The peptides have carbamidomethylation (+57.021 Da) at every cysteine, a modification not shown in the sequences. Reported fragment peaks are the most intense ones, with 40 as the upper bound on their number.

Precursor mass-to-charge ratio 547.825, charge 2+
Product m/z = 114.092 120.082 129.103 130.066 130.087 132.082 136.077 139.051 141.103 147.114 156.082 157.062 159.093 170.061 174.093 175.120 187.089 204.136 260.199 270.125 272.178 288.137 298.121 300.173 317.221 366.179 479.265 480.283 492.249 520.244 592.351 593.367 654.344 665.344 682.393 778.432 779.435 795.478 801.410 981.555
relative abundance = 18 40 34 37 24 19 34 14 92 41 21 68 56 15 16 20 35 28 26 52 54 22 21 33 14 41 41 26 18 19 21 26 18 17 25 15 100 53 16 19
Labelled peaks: 147.114 = y1 | 204.136 = y2 | 317.221 = y3 | 682.393 = y6 | 795.478 = y7 | 981.555 = y8 | 300.173 = b2 | 665.344 = b5 | 778.432 = b6 | 129.103 = y1-H2O | 130.087 = y1-NH3 | 272.178 = a2 | 366.179 = int(LDH) | 479.265 = int(LDHL) | 159.093 = immonium W
Proposed peptide: LWLDHLIGK - confident
Modifications: none
Elemental formula: C53H83N13O12
Calculated mass: 1093.6284 Da
Share of listed intensity explained: 38%
Bond coverage: 7 of 8
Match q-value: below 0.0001
Precursor neutral mass: 1093.635 Da

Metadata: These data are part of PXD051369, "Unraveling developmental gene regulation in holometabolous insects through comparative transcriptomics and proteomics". The sample was prepared from Bombyx mori. Experimental condition: material: whole animal; time: egg, freshly laid (white); stage: egg. The peptides come from proteins digested with trypsin. The measurements used Orbitrap Exploris 480 as the mass spectrometer and HCD for fragmentation.